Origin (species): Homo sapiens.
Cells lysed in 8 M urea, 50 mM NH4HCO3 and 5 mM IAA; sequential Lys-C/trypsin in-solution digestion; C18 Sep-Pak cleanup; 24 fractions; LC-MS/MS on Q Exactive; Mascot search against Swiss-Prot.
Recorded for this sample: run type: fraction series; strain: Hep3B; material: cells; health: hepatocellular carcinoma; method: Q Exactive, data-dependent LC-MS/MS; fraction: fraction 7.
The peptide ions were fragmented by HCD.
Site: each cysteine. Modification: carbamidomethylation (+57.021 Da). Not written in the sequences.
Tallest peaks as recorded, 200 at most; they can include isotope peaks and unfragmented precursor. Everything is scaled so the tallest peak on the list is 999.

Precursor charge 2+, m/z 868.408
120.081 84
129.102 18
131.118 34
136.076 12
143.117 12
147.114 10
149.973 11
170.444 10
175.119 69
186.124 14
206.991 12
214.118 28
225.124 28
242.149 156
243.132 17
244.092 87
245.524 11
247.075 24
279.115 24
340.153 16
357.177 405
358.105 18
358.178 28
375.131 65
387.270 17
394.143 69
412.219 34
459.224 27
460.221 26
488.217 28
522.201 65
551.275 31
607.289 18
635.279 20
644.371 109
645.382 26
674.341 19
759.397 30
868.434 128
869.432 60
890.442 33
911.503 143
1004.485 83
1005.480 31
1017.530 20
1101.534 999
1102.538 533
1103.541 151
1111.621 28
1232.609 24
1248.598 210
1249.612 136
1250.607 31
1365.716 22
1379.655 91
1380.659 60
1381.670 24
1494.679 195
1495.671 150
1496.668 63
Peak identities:
mz,ion
175.12,y1
387.27,y3
644.37,y5
759.40,y6
890.44,y7
1004.49,y8
1101.53,y9
551.28,y9++
1248.60,y10
1379.66,y11
1494.68,y12
242.15,b2
357.18,b3
488.22,b4
635.28,b5
225.12,b2-NH3
340.15,b3-NH3
460.22,a4
607.29,a5
244.09,int. QD
247.08,int. DM
279.12,int. MF
375.13,int. QDM
394.14,int. DMF
522.20,int. QDMF
120.08,immonium F
358.18,b3 isotope
1005.48,y8 isotope
1102.54,y9 isotope
1103.54,y9 2nd isotope
1249.61,y10 isotope
1250.61,y10 2nd isotope
1380.66,y11 isotope
1381.67,y11 2nd isotope
1495.67,y12 isotope
1496.67,y12 2nd isotope
Top hit: IQDMFPNMDQEVIR
P(correct): 99%
Next best: n/a
Molecular formula: C74H118N20O24S2
Calculated monoisotopic mass: 1734.8069 Da
Intensity explained: 85%
Bond coverage: 10 of 13
Source protein: Toll-interacting protein (TOLLIP, Q9H0E2)
Species: Homo sapiens
Observed mass: 1734.801 Da